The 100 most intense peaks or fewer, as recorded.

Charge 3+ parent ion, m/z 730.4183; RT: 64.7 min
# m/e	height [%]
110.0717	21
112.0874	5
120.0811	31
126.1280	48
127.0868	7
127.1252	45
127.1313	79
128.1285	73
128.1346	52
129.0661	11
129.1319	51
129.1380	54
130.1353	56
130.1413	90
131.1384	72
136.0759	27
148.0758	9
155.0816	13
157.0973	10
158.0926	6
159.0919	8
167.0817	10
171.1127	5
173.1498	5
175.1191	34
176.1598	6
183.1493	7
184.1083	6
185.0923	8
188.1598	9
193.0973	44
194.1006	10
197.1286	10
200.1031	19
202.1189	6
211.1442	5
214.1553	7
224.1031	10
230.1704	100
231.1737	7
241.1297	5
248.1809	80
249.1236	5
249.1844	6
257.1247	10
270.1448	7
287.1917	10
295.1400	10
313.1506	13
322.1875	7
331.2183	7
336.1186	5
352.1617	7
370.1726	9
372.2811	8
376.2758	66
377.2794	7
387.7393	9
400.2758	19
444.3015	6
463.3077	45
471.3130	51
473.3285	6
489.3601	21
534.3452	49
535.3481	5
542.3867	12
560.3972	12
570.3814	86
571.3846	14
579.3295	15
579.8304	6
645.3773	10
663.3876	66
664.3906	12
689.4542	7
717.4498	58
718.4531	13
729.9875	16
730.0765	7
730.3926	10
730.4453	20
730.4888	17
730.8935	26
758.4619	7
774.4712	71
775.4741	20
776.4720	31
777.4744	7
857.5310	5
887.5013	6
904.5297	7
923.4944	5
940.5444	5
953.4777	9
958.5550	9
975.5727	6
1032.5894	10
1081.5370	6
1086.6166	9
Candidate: (+229.16)-GIAVFGPSQAGAQIEASK(+229.16) - 0.99
Chemical formula: C92[13C]8H163N23[15N]2O29
Theoretical neutral mass: 2188.2258 Da
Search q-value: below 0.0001
Source protein: Phosphoribosylamine--glycine ligase (purD, Q31PR4)
Protein's organism: Synechococcus elongatus
Precursor neutral mass: 2188.233 Da
Order not shown by the fragments: P7-S8
Matched peaks: 120.0811 [imm F]; 126.1280 [reporter ion]; 127.0868 [int(GP-CO)]; 127.1252 [reporter ion]; 127.1313 [reporter ion]; 128.1285 [reporter ion]; 128.1346 [reporter ion]; 129.0661 [int(AG)]; 129.1319 [reporter ion]; 129.1380 [reporter ion]; 130.1353 [reporter ion]; 130.1413 [reporter ion]; 131.1384 [reporter ion]; 155.0816 [int(GP)]; 157.0973 [int(PS-CO)]; 167.0817 [int(PS-H2O)]; 171.1127 [int(AV)]; 185.0923 [int(PS)]; 200.1031 [int(QA)]; 230.1704 [whole tag]; 231.1737 [whole tag M+1]; 257.1247 [int(QAG)]; 287.1917 [b1]; 295.1400 [int(PSQ-H2O)]; 313.1506 [int(PSQ)]; 370.1726 [int(GPSQ)]; 372.2811 [a2]; 376.2758 [y1]; 377.2794 [y1 M+1]; 400.2758 [b2]; 463.3077 [y2]; 471.3130 [b3]; 534.3452 [y3]; 535.3481 [y3 M+1]; 542.3867 [a4]; 570.3814 [b4]; 571.3846 [b4 M+1]; 645.3773 [y4-H2O]; 663.3876 [y4]; 664.3906 [y4 M+1]; 689.4542 [a5]; 717.4498 [b5]; 718.4531 [b5 M+1]; 758.4619 [y5-H2O]; 774.4712 [b6]; 775.4741 [b6 M+1]; 776.4720 [y5]; 777.4744 [y5 M+1]; 887.5013 [y6-NH3]; 904.5297 [y6]; 940.5444 [b8-H2O]; 958.5550 [b8]; 975.5727 [y7]; 1032.5894 [y8]; 1086.6166 [b9]

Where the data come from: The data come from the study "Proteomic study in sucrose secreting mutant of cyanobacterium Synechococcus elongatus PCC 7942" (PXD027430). Sample source (organism): Synechococcus elongatus PCC 7942 = FACHB-805. Conditions of this sample: strain: PCC 7942. Proteins were digested with trypsin. Acquisition instrument: Q Exactive HF.